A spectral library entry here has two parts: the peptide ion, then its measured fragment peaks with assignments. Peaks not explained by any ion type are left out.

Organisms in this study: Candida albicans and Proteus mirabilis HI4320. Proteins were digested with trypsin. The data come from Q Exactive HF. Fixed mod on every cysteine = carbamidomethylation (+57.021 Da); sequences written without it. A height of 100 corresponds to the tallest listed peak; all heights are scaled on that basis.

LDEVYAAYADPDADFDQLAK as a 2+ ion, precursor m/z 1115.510
129.102 11 y1-H2O
136.076 62 imm. Y
147.113 10 y1
201.123 32 a2
207.113 23 YA-CO internal
213.087 11 DP internal
218.150 12 y2
229.118 100 b2
235.108 45 YA internal
235.145 10 VY-CO internal
244.093 11 DQ internal
245.077 51 DE internal
263.139 18 VY internal
284.124 14 ADP internal
306.145 41 YAA internal
326.134 9 DEV-H2O internal
331.237 10 y3
334.177 17 VYA internal
344.145 63 DEV internal
350.135 14 YAD internal
358.161 95 b3
374.170 19 EVY-H2O internal
391.163 12 FDQ internal
392.182 22 EVY internal
399.151 49 ADPD internal
421.173 12 AYAD internal
429.234 12 a4
441.282 11 y4-H2O
442.269 22 y4-NH3
457.230 24 b4
459.293 37 y4
463.220 14 EVYA internal
507.207 14 DEVY internal
546.220 13 PDADF internal
574.323 25 y5
661.246 38 PDADFD internal
691.325 9 b6
721.389 41 y6
836.423 14 y7
907.450 27 y8
1119.533 99 y10
1234.553 17 y11
1305.600 20 y12
1468.669 14 y13
1539.686 9 y14
Probability correct: 0.99

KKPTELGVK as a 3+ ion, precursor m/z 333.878
129.102 100 b2 2+
130.087 84 y1-NH3
147.113 78 y1
157.097 6 GV internal
171.113 11 LG internal
181.098 8 PT-H2O internal
199.109 6 PT internal
240.172 9 b2-NH3
246.182 15 y2
303.203 36 y3
310.139 11 PTE-H2O internal
328.153 10 PTE internal
416.285 19 y4
527.320 7 y5-H2O
743.434 7 y7
Probability correct: 0.99

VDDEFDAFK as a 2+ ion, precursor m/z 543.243
120.081 100 imm. F
129.102 57 y1-H2O
130.086 35 y1-NH3
147.113 50 y1
187.108 18 a2
215.103 10 b2
294.182 14 y2
360.103 9 DDE internal
365.219 12 y3
627.315 9 y5
Probability correct: 0.99